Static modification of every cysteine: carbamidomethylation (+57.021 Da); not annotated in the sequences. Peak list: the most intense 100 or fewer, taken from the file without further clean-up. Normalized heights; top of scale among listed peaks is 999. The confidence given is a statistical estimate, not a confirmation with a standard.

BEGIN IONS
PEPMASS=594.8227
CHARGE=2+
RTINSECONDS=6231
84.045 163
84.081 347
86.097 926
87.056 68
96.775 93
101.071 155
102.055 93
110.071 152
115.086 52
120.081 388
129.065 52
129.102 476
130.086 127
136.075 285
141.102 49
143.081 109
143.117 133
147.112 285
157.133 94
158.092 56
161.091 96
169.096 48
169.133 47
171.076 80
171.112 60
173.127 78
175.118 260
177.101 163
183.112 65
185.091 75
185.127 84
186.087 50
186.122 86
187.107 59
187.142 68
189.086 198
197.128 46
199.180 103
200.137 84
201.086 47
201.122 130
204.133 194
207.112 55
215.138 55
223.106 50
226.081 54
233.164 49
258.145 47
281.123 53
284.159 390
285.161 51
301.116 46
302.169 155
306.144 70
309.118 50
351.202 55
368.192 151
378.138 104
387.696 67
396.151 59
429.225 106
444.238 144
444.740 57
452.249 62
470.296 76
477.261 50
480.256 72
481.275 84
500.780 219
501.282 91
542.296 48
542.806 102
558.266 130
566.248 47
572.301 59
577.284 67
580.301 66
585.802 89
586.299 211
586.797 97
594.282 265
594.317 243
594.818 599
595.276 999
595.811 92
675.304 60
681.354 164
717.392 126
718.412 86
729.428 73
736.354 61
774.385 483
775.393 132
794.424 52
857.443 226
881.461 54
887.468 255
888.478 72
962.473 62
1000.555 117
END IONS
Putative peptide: STLLGHQTFGK
Match probability: 0.99
Mods: none
Molecular formula: C53H85N15O16
Monoisotopic mass: 1187.6299 Da
Precursor error: +0.8 ppm
Explained intensity: 52%
Bonds covered: 8 of 10
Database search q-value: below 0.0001
Neutral mass: 1187.631 Da
Stretches of unproven order: S1-T2, G5-H6
Annotated peaks: 147.112 y1 | 204.133 y2 | 351.202 y3 | 452.249 y4 | 580.301 y5 | 774.385 y7 | 387.696 y7^2+ | 887.468 y8 | 444.238 y8^2+ | 1000.555 y9 | 500.780 y9^2+ | 189.086 b2 | 302.169 b3 | 129.102 y1-18 | 130.086 y1-17 | 186.122 y2-18 | 187.107 y2-17 | 542.296 y10-18^2+ | 171.076 b2-18 | 284.159 b3-18 | 161.091 a2 | 594.818 precursor^2+ | 143.117 int LG-28 | 171.112 int LG | 187.142 int TL-28 | 197.128 int TL-18 | 215.138 int TL | 306.144 int TFG | 84.045 imm(Q-17) | 84.081 imm(K-17) | 86.097 imm(L/I) | 101.071 imm(Q) | 110.071 imm(H) | 120.081 imm(F) | 285.161 b3-18 isotope | 444.740 y8^2+ isotope | 501.282 y9^2+ isotope | 775.393 y7 isotope | 888.478 y8 isotope

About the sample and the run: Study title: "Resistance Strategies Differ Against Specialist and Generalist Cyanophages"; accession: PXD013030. Recorded for this sample: organism: Synechococcus; treatment: cyanophage infection. Protease used: trypsin. Spectra from Q Exactive, fragmentation method HCD.